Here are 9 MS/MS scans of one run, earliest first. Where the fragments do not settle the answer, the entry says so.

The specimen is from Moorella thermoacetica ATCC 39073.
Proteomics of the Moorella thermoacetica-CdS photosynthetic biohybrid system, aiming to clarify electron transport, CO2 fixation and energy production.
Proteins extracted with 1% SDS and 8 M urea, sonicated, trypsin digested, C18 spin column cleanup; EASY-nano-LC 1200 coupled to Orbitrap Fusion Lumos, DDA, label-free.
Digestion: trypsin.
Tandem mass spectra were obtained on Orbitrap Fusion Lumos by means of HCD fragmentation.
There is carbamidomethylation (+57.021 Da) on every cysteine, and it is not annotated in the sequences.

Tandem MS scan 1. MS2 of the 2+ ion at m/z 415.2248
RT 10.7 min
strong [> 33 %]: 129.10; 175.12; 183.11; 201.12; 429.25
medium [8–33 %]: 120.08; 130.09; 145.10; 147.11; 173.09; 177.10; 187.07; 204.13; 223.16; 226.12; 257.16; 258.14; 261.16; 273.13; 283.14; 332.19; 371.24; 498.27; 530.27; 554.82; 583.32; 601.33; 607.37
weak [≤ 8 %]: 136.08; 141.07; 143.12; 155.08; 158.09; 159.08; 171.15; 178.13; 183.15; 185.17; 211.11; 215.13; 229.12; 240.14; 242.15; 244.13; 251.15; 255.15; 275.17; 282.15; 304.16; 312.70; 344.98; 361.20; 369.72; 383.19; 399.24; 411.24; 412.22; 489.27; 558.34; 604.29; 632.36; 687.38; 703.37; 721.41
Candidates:
#1 EVATPGQK (0.85)
#2 another sequence or form (0.15)
Modifications: none
Calculated mass: 828.4341 Da
Error: +1.1 ppm
Precursor neutral mass: 828.435 Da
Residues whose order the peaks leave open: E1-V2, A3-T4
Labelled peaks: {"y1": 147.11, "y2": 275.17, "y3": 332.19, "y4": 429.25, "y4²⁺": 215.13, "y6": 601.33, "b2": 229.12, "y1-H2O": 129.10, "y1-NH3": 130.09, "y2-H2O": 257.16, "y2-NH3": 258.14, "y4-H2O": 411.24, "y4-NH3": 412.22, "y6-H2O": 583.32, "b2-H2O": 211.11, "b3-H2O": 282.15, "b4-H2O": 383.19, "a2": 201.12, "int PGQ": 283.14}

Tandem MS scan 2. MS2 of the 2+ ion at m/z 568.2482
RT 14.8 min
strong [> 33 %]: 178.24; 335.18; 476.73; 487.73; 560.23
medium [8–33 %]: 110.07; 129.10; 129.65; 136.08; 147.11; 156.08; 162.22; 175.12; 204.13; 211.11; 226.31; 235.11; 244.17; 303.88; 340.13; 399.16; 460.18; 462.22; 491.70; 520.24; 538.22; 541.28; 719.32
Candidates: no reliable match
Precursor neutral mass: 1134.482 Da

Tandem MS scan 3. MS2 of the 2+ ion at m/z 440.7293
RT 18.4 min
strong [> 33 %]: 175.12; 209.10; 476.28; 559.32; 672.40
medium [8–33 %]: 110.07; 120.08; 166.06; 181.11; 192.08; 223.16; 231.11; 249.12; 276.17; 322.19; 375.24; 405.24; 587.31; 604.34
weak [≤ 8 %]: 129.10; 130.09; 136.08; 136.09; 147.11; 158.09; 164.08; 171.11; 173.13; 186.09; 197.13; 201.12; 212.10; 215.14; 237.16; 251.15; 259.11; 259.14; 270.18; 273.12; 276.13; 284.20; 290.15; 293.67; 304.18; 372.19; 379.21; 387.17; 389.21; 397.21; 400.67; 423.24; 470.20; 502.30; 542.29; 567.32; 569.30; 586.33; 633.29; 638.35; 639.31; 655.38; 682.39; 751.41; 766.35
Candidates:
#1 EFQTVTR (0.99)
Modifications: none
Calculated mass: 879.4450 Da
Error: -1.1 ppm
Precursor neutral mass: 879.444 Da
Residues whose order the peaks leave open: none
Labelled peaks: {"y1": 175.12, "y2": 276.17, "y3": 375.24, "y4": 476.28, "y5": 604.34, "y6": 751.41, "y1-NH3": 158.09, "y2-NH3": 259.14, "y5-H2O": 586.33, "y5-NH3": 587.31, "y5-H2O²⁺": 293.67, "b2-H2O": 259.11, "b3-H2O": 387.17, "a2": 249.12, "imm F": 120.08}
Likely co-fragmented peptide: AHIGLVDR/2 at m/z 440.75, with b2 209.10, y2 290.15, b3 322.19, b4 379.21, y3 389.21, y4 502.30, y5 559.32, y6 672.40

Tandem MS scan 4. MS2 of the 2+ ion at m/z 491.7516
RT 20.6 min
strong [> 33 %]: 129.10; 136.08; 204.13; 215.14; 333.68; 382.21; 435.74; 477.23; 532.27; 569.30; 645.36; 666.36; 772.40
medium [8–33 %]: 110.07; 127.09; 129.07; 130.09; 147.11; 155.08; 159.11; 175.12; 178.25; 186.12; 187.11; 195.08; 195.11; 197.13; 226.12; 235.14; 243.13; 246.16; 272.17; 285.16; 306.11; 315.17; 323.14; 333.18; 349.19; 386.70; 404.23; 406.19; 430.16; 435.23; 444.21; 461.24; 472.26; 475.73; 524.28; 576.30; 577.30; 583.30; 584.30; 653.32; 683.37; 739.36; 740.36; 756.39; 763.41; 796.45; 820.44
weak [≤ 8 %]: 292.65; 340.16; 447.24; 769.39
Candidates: unidentified
Precursor neutral mass: 981.489 Da

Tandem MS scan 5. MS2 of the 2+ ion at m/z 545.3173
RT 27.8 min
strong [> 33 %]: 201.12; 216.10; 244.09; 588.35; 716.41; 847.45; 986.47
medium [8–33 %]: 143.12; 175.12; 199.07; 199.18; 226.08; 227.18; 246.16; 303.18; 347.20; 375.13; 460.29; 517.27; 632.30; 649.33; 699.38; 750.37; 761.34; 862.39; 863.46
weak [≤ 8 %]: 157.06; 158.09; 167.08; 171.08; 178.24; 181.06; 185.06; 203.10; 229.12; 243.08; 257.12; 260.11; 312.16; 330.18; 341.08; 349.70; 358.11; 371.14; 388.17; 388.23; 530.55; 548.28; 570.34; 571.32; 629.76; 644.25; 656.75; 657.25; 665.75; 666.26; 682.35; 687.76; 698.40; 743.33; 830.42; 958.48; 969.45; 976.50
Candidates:
#1 LIITTTNGTR (0.80)
#2 another sequence or form (0.20)
Precursor neutral mass: 1088.620 Da
Labelled peaks: {"y1": 175.12, "y5": 548.28, "y6": 649.33, "y7": 750.37, "y8": 863.46, "b2": 227.18, "y1-NH3": 158.09, "y6-NH3": 632.30, "a2": 199.18}
Likely co-fragmented peptide: NEMQQITAR/2 at m/z 545.77, with b2 244.09, y2 246.16, y3 347.20, b3 375.13, y4 460.29, y5 588.35, y6 716.41, y7 847.45, y8 976.50

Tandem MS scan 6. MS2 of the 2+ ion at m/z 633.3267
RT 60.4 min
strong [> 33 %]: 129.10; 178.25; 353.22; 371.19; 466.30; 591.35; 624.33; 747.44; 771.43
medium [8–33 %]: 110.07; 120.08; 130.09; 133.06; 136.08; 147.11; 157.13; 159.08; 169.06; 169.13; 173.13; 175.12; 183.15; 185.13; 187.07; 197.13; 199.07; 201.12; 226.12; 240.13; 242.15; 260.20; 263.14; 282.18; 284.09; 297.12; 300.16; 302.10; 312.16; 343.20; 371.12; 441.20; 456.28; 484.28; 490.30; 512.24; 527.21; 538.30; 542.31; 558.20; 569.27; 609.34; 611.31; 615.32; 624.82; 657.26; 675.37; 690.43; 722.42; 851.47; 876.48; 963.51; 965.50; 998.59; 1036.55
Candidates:
#1 QTANEIASYLR (0.95)
Modifications: none
Calculated mass: 1264.6412 Da
Error: -1.8 ppm
Precursor neutral mass: 1264.639 Da
Residues whose order the peaks leave open: Q1-T2, S8-L10
Labelled peaks: {"y1": 175.12, "y4": 538.30, "y5": 609.34, "y6": 722.42, "y7": 851.47, "y8": 965.50, "y9": 1036.55, "b5-NH3": 527.21, "p-H2O²⁺": 624.33, "p-NH3²⁺": 624.82, "imm Y": 136.08}

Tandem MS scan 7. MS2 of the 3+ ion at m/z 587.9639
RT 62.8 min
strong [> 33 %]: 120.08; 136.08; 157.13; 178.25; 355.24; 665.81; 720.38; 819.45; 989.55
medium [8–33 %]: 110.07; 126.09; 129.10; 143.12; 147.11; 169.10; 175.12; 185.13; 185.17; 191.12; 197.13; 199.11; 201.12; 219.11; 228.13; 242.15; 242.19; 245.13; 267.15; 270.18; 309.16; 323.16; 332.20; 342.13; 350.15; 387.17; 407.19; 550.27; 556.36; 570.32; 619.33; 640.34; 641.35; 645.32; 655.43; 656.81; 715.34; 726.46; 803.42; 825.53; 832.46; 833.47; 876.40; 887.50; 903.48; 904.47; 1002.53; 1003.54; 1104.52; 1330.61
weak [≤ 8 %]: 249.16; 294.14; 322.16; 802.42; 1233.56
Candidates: unassigned
Precursor neutral mass: 1760.870 Da
Several fragments fit a peptide of similar m/z: FALVPEDIGEEEREK/3 at m/z 587.63, with y1 147.11, b2 219.11, b3 332.20, y7 876.40, y9 1104.52, y10 1233.56, y11 1330.61

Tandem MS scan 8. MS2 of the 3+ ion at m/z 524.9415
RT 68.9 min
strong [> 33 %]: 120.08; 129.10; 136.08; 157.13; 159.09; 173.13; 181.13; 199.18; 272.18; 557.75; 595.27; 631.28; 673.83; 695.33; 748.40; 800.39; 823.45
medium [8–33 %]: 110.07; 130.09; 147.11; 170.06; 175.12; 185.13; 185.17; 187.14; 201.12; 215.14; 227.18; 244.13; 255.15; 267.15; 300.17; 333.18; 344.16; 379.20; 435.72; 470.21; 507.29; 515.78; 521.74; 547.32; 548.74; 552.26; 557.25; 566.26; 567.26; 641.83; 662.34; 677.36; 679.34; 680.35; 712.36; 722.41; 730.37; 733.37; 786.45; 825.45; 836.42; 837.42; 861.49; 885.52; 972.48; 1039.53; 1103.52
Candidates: unidentified
Precursor neutral mass: 1571.803 Da

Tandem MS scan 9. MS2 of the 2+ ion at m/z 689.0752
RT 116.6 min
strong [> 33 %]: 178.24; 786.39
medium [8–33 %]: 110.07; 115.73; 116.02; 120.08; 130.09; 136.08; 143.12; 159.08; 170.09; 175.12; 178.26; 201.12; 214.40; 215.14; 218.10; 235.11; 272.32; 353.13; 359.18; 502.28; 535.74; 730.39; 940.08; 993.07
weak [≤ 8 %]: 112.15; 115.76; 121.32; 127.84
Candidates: none found
Precursor neutral mass: 1376.136 Da